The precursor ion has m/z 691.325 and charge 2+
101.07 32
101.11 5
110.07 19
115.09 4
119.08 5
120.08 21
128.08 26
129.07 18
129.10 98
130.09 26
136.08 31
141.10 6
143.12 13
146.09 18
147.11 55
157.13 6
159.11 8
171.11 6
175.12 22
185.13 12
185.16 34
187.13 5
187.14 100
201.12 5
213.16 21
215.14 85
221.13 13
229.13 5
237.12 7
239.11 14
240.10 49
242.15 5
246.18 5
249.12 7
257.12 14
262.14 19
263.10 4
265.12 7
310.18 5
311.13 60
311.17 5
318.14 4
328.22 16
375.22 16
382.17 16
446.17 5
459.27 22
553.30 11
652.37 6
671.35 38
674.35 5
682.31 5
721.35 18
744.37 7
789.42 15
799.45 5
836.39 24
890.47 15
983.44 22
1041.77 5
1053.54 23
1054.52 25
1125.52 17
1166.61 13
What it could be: {"QQAAFDSC(cam)VLDK": 0.99}
PTMs: carbamidomethylation on C8
Elemental formula: C58H92N16O21S
Explained intensity: 42%
Cleavages seen: 7 of 11
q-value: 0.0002
Protein's organism: Taeniopygia guttata
Explained peaks:
- a1, 101.07
- Imm-K, 101.11
- Imm-F, 120.08
- y1-H2O, 129.10
- y1-NH3, 130.09
- y1, 147.11
- a2, 229.13
- b2-H2O, 239.11
- b2-NH3, 240.10
- b2, 257.12
- y2, 262.14
- b3-NH3, 311.13
- y3, 375.22
- b4-NH3, 382.17
- p-H2O^2+, 682.31
- y6, 721.35
- y7, 836.39
- y8, 983.44
- y10, 1125.52

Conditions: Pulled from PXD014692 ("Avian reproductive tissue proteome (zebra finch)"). Organism(s): Taeniopygia guttata. Gonads dounced in RIPA buffer, 150 µg protein run on NuPAGE gel, 4 molecular-weight fractions per sample, in-gel trypsin digestion, StageTip desalting; EASY-nLC 1200 C18 215-min gradient, Q Exactive HF Top20 DDA, MaxQuant LFQ. Experimental condition: run type: fraction series; extract: RIPA buffer protein extract, SDS-PAGE in-gel tryptic digest. The protein sample was treated with trypsin for digestion. Fragmentation used: HCD.